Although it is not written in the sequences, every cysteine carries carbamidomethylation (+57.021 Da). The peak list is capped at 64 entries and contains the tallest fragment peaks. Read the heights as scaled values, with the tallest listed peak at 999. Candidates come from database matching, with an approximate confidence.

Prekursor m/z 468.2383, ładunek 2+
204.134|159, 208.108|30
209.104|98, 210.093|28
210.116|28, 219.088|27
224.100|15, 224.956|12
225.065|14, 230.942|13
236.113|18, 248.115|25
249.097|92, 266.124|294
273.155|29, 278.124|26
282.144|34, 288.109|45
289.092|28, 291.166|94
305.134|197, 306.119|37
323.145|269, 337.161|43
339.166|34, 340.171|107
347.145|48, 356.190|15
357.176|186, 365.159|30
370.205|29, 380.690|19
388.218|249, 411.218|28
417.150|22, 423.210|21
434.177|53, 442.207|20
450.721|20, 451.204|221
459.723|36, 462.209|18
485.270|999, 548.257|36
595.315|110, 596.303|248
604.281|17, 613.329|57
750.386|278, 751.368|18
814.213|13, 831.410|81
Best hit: NAHQPPSGK
Reliability: 99%
Alternative assignments: none
Molecular formula: C39H62N14O13; Precursor mass error: -0.0 ppm; Matched intensity: 78%; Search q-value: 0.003; Precursor neutral mass: 934.462 Da; Order taken from the database: G8-K9
Marked peaks: y2+ 204.13; AH internal 209.10; HQ internal 266.12; y3-H2O+ 273.16; PPS internal 282.14; y3+ 291.17; b3-H2O+ 305.13; b3-NH3+ 306.12; b3+ 323.15; AHQ internal 337.16; PPSG internal 339.17; y4-H2O+ 370.21; y4+ 388.22; y8++ 411.22; a4+ 423.21; b4-NH3+ 434.18; b4+ 451.20; parent-NH3++ 459.72; y5+ 485.27; b5+ 548.26; y6-H2O+ 595.32; y6-NH3+ 596.30; y6+ 613.33; y7+ 750.39

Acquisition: The study's record names Synechococcus sp. and Picosynechococcus sp. PCC 7002. Protein digestion was performed with trypsin. MS used: Q Exactive HF-X. The software merged each recognised isotope cluster into one peak at charge 1.